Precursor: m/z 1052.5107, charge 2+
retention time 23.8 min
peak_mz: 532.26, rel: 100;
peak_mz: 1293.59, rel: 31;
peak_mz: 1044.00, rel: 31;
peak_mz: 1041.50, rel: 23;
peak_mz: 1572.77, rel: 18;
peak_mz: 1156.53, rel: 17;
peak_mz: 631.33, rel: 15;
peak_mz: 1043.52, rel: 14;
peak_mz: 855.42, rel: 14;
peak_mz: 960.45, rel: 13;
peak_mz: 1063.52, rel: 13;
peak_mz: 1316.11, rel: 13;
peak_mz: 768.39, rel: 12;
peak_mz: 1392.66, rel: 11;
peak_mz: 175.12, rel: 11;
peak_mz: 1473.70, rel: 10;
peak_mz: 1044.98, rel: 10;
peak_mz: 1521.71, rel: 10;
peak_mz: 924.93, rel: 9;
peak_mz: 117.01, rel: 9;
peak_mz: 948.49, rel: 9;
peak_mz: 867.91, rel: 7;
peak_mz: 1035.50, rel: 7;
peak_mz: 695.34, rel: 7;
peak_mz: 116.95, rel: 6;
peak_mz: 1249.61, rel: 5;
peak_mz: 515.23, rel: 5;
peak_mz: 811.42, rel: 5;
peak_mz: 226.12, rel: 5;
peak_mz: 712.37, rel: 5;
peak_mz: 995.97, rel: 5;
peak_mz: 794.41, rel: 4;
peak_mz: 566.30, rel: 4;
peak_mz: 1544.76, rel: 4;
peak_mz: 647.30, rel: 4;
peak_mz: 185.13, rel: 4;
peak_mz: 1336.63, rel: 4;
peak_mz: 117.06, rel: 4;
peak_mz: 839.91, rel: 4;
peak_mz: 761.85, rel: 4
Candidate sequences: {"LAANGGVEVHDWSHVPMER": "firm"}
Modifications: none
Calculated mass: 2102.9956 Da
Explained intensity: 86%
Bonds covered: 14 of 18
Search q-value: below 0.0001
Protein match: Rhodanese-like domain protein (DVU_1368, Q72CB5)
Assigned peaks: y1 (175.12), b2 (185.13), y4-NH3 (515.23), y4 (532.26), b7-NH3 (566.30), y5 (631.33), y10++ (647.30), b8-NH3 (695.34), b8 (712.37), y6 (768.39), b9-NH3 (794.41), y7 (855.42), y15++ (867.91), y16++ (924.93), b10 (948.49), y17++ (960.45), y18++ (995.97), y8 (1041.50), p-H2O++ (1043.52), p-NH3++ (1044.00), b11 (1063.52), y9 (1156.53), b12 (1249.61), y10 (1293.59), b13 (1336.63), y11 (1392.66), b14 (1473.70), y12 (1521.71), a15 (1544.76), b15 (1572.77)

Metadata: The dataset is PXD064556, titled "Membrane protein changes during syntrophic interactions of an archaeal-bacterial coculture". The study covers Nitratidesulfovibrio vulgaris str. Hildenborough and Methanococcus maripaludis S2. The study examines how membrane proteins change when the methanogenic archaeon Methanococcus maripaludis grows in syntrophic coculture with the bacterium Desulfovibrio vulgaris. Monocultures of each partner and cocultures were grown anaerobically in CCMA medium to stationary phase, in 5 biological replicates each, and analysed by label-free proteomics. Recorded for this sample: material: whole cells; medium: CCMA medium, anaerobic, 37 °C; time: stationary phase. The peptides come from proteins digested with trypsin. Instrument used: Orbitrap Exploris 480. Fragmentation used: HCD.